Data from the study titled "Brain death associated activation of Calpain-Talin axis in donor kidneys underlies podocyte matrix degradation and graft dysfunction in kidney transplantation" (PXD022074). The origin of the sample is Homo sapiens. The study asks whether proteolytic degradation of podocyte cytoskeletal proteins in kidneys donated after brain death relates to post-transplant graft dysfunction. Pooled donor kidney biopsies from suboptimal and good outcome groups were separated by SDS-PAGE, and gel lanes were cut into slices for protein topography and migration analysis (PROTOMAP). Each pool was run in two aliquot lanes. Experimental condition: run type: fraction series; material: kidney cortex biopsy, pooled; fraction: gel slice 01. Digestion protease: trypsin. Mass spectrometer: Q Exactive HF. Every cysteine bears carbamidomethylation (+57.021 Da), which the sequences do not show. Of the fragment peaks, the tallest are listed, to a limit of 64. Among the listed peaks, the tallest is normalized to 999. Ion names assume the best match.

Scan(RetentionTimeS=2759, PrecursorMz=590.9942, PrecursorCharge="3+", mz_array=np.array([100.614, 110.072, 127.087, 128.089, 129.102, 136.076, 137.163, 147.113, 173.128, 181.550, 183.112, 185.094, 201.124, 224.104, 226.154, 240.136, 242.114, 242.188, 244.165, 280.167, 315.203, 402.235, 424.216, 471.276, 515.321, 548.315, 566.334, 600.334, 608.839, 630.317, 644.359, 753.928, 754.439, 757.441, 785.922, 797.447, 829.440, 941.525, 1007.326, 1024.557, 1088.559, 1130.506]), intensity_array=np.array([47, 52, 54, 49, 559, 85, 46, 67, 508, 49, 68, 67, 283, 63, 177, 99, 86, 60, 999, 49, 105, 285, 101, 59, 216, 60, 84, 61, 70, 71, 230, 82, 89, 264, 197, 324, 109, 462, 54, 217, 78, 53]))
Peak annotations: 147.113 y1 +K, 244.165 y2 +P, 315.203 y3 +A, 402.235 y4 +S, 515.321 y5 +I, 644.359 y6 +E, 757.441 y7 +L, 941.525 y9 +PS, 471.276 y9²⁺, 1088.559 y10 +M(ox), 608.839 y11²⁺ +K, 785.922 y15²⁺, 829.440 y16²⁺ +S, 201.124 b2 +LS, 129.102 y1-H2O, 226.154 y2-H2O, 753.928 y15-CH4SO²⁺, 797.447 y16-CH4SO²⁺, 183.112 b2-H2O, 240.136 b3-H2O, 424.216 b5-H2O, 173.128 a2, 224.104 int(SGP-H2O), 242.114 int(SGP), 242.188 int(LK)
Possible identities:
1) LSGPSLKM(ox)PSLEISAPK: 99%
Molecular formula: C78H135N19O25S | Calculated monoisotopic mass: 1769.9597 Da | Error: +0.6 ppm | Precursor neutral mass: 1769.961 Da | Residues the ladder does not order: G3-L6, P9-S10